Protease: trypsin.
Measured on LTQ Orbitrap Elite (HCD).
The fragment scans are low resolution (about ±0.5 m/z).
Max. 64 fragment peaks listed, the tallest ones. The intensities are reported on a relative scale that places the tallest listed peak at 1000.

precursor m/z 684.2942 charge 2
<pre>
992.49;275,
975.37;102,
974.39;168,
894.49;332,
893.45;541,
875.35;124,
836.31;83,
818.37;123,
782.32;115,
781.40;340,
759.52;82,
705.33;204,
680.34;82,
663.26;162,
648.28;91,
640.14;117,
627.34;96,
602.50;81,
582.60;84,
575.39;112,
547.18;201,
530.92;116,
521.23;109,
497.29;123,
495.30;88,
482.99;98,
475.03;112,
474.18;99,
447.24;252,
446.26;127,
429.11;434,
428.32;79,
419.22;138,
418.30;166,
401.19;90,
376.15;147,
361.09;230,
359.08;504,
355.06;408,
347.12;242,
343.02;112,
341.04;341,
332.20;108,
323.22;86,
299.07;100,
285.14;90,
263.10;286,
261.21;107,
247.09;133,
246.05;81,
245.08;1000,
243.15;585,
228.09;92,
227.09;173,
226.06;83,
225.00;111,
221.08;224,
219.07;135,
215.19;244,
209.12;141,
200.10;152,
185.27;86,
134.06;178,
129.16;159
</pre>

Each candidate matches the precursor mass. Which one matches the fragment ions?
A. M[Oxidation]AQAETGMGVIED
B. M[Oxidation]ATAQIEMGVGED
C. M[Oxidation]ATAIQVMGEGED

A.

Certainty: 0.99
Marked peaks: y1 = 134.06; b2 = 219.07; y2-H2O = 245.08; y2 = 263.10; b3 = 347.12; y3 = 376.15; b4-NH3 = 401.19; b4 = 418.30; b5 = 547.18; b6 = 648.28; y6 = 663.26; b7 = 705.33; b8-H2O = 818.37; b8 = 836.31; b9-H2O = 875.35; b9 = 893.45; b9 13C = 894.49; b10-H2O = 974.39; b10 = 992.49